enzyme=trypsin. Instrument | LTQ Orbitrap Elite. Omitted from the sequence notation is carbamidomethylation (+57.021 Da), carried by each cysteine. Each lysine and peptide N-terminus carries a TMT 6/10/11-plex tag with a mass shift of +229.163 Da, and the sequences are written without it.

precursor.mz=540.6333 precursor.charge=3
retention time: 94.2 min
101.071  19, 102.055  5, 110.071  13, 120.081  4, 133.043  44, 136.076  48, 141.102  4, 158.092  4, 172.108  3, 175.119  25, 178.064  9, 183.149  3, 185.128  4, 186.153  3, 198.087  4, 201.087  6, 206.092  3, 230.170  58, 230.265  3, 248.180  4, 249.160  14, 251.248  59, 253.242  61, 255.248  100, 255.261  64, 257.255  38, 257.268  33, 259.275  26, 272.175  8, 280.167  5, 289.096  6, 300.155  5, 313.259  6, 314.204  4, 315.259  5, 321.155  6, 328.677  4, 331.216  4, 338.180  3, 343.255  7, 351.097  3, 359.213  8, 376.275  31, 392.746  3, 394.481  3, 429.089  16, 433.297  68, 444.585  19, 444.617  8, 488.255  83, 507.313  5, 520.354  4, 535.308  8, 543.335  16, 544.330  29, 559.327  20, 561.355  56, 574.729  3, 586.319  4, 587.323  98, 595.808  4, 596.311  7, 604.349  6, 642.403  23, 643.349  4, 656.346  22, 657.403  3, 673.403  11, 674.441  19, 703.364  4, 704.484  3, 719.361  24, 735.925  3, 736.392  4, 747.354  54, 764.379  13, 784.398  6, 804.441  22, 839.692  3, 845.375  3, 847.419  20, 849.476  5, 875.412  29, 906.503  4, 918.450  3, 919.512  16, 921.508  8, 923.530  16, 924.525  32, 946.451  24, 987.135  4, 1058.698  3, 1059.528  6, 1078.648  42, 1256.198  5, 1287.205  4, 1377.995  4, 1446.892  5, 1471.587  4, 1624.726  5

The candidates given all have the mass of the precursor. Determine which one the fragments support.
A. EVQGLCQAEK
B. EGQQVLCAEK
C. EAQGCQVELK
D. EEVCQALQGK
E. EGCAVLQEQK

Choose D, EEVCQALQGK.

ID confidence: 0.99
Assigned peaks: imm. Q (101.07), imm. E (102.06), imm. C(cam) (133.04), whole tag (230.17), a1 (331.22), b1 (359.21), y1 (376.28), y2 (433.30), b2 (488.26), y3-NH3 (544.33), a3 (559.33), y3 (561.36), b3 (587.32), y4 (674.44), a4 (719.36), b4 (747.35), a5 (847.42), b5 (875.41), a6 (918.45), b6 (946.45), b7 (1059.53)